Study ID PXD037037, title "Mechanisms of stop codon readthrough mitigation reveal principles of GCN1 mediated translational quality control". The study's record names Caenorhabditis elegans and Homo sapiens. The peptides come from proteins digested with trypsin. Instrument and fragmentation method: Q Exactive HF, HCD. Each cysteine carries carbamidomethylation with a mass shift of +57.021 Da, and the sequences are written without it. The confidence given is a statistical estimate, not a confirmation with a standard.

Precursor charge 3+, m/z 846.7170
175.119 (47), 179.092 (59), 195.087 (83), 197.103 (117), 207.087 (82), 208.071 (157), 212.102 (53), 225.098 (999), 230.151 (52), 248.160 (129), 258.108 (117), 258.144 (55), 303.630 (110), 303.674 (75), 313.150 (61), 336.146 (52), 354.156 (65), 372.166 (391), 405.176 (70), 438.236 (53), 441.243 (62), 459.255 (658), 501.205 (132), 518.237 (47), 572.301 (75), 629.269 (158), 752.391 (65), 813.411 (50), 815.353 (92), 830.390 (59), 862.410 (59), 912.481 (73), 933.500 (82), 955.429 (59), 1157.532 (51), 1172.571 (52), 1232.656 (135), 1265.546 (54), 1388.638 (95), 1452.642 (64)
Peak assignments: -
Call: unassigned
Neutral mass: 2537.129 Da